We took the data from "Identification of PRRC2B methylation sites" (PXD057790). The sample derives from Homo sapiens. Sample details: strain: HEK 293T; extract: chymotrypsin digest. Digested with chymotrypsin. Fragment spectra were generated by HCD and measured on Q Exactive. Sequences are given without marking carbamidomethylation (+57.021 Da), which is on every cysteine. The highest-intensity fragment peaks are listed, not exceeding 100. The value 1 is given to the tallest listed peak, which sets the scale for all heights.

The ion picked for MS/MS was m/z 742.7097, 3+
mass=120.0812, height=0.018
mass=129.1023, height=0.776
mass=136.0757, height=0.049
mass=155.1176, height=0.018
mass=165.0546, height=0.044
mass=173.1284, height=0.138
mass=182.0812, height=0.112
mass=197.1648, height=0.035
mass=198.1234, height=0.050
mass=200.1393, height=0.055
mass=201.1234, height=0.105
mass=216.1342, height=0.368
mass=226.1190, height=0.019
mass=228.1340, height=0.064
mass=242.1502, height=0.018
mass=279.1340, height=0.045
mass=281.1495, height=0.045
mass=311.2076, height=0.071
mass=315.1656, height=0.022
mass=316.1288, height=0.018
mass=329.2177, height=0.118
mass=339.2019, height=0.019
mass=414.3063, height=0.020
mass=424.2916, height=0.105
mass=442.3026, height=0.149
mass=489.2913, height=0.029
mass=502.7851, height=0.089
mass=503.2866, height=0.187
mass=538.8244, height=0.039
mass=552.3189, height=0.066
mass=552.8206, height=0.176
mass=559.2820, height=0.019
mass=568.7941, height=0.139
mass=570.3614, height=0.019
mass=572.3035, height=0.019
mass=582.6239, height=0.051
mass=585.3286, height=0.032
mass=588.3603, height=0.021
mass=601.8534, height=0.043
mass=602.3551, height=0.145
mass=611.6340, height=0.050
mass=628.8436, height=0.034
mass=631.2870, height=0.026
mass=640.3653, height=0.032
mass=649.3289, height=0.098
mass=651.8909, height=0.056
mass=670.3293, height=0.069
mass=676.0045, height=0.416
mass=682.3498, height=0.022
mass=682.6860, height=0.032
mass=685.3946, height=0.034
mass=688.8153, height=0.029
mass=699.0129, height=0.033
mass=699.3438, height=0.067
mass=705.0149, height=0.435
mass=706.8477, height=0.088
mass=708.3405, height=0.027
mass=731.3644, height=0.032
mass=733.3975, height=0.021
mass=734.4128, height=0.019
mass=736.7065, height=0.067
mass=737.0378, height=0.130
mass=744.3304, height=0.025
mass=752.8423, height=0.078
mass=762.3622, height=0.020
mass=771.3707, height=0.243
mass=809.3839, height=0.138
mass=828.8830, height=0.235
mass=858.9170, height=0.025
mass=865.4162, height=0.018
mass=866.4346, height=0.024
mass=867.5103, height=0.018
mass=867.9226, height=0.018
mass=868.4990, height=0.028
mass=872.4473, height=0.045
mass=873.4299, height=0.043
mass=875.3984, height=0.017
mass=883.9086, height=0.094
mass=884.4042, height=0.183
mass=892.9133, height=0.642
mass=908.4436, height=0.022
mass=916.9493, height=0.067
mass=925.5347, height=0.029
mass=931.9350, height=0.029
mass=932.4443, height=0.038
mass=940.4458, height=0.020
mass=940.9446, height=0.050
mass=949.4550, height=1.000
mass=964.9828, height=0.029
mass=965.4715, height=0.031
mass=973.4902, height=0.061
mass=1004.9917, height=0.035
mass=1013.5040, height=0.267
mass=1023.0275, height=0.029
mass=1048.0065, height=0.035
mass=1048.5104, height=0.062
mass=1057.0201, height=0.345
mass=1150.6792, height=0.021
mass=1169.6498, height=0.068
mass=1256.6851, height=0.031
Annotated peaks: 182.0812 = y1, 281.1495 = y2, 866.4346 = y7, 568.7941 = y9++, 706.8477 = y11++, 771.3707 = y12++, 828.8830 = y13++, 892.9133 = y14++, 949.4550 = y15++, 1013.5040 = y16++, 676.0045 = y16+++, 1057.0201 = y17++, 705.0149 = y17+++, 201.1234 = b2, 329.2177 = b3, 442.3026 = b4, 570.3614 = b5, 685.3946 = b6, 731.3644 = b12++, 973.4902 = b16++, 1023.0275 = b17++, 762.3622 = y12-H2O++, 883.9086 = y14-H2O++, 884.4042 = y14-NH3++, 940.4458 = y15-H2O++, 940.9446 = y15-NH3++, 1004.9917 = y16-NH3++, 1048.0065 = y17-H2O++, 1048.5104 = y17-NH3++, 311.2076 = b3-H2O, 424.2916 = b4-H2O, 964.9828 = b16-NH3++, 173.1284 = a2, 414.3063 = a4, 736.7065 = p-H2O+++, 737.0378 = p-NH3+++, 198.1234 = SK-H2O internal, 216.1342 = SK internal, 242.1502 = LQ internal, 120.0812 = F immonium, 136.0757 = Y immonium
Peptide candidates: {"ISKLQDEFENRTRNVDVY": "confident"}
Mods: none | Calculated monoisotopic mass: 2225.1077 Da | Precursor error: -0.2 ppm | Share of listed intensity explained: 64% | Bond coverage: 12 of 17 | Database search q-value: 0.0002 | Taxon: Homo sapiens | Precursor neutral mass: 2225.107 Da | Order taken from the database: F8-E9, N10-R11, R13-D16